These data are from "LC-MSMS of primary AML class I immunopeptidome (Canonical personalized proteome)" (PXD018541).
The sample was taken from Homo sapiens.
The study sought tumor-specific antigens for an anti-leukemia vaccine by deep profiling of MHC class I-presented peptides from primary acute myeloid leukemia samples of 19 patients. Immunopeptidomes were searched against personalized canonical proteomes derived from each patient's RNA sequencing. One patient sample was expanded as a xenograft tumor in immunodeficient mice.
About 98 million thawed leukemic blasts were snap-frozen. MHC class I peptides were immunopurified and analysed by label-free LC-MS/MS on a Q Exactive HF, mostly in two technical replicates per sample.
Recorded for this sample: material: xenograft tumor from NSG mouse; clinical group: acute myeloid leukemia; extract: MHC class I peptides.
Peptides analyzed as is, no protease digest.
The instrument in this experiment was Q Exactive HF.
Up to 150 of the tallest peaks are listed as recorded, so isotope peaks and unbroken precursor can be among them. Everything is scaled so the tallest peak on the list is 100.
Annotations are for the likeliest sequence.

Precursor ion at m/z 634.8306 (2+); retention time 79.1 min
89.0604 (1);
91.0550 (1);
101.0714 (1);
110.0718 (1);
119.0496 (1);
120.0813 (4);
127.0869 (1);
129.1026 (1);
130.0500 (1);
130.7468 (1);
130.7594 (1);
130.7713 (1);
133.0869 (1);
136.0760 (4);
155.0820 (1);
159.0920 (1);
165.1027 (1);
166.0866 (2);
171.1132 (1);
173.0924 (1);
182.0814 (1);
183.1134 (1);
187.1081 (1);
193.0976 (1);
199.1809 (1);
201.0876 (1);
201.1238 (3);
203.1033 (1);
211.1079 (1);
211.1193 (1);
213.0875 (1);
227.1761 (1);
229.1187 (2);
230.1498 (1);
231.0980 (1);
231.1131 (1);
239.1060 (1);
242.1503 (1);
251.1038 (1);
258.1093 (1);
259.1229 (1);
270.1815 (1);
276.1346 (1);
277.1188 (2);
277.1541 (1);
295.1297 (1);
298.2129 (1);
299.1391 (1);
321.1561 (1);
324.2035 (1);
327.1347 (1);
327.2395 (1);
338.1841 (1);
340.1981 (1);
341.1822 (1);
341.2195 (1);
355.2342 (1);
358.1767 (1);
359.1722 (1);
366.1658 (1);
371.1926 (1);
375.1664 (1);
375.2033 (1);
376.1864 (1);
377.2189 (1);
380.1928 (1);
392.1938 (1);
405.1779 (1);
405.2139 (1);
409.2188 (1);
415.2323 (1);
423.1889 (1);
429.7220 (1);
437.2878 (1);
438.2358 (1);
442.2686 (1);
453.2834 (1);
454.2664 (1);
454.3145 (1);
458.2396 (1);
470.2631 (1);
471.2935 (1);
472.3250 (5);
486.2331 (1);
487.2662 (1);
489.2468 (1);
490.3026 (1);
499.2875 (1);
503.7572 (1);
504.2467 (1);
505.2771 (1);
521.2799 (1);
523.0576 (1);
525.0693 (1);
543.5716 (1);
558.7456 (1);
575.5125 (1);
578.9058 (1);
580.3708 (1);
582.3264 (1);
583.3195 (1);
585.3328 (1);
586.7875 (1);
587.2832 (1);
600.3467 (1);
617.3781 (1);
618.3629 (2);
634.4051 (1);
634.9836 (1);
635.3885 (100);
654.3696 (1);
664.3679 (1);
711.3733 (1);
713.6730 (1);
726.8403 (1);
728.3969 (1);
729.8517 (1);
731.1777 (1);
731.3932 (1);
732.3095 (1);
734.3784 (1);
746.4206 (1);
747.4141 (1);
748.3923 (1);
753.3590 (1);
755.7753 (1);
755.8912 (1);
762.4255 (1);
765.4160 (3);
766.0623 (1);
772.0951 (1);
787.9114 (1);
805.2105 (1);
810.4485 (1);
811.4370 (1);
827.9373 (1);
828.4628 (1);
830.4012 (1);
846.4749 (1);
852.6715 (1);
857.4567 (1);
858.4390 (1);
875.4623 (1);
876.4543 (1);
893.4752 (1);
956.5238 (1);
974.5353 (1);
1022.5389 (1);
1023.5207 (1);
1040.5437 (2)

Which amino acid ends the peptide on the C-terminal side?
The residue is phenylalanine (F).

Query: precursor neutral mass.
1267.647 Da, which is the difference m/z − 1.00728 multiplied by 2.

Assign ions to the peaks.
mz,ion
120.0813,immonium F
201.1238,a2
765.4160,y6
277.1188,y2-H2O
166.0866,y1
1040.5437,y8
229.1187,b2
876.4543,y7-NH3
276.1346,int. FQ
242.1503,int. IQ
875.4623,y7-H2O
893.4752,y7
664.3679,y5
211.1079,b2-H2O
828.4628,b7-H2O
101.0714,immonium Q
587.2832,b5-H2O
1023.5207,y8-NH3
438.2358,y7-H2O++
505.2771,int. FQTK
956.5238,b8-H2O
358.1767,b3-H2O
974.5353,b8
258.1093,int. QE
846.4749,b7
1022.5389,y8-H2O
405.1779,y3-H2O
230.1498,int. TK
471.2935,int. QTKI
499.2875,int. KIQE
295.1297,y2
748.3923,y6-NH3
423.1889,y3
504.2467,b4
371.1926,int. IQE
486.2331,b4-H2O
375.2033,int. VFQ
376.1864,b3

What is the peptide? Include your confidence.
EVFQTKIQEF
Confidence: confident